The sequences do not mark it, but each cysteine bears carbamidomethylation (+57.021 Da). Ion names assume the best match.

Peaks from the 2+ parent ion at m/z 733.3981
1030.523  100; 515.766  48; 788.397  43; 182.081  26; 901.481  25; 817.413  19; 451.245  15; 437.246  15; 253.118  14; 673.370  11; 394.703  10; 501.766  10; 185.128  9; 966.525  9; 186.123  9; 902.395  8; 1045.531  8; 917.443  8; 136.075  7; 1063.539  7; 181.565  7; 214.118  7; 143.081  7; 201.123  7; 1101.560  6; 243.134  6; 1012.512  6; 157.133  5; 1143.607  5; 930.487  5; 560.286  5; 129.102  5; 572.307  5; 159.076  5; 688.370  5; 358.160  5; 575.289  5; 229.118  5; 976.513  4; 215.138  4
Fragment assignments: b2 185.128, b9 976.513, b10 1063.539, y9-18 930.487, b10-18 1045.531, a2 157.133
Match: IAPVHIDTESISAL
Reliability: 0.35
Alternatives: NMRAVTDKFLSAI (prob. 0.15); something else (prob. 0.50)

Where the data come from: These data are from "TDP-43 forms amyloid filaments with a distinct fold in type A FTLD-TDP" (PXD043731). The sample material stems from Homo sapiens. The study determines cryo-EM structures of assembled TDP-43 filaments from prefrontal cortex of individuals with type A FTLD-TDP. Mass spectrometry of the sarkosyl-insoluble, pronase-treated filament fraction was used to identify post-translational modifications of assembled TDP-43. The two runs are STAGE-tip fractions of chymotryptic digests; there is no control group. The proteins were cleaved with chymotrypsin. Fragmentation by HCD; spectra measured on Orbitrap Eclipse.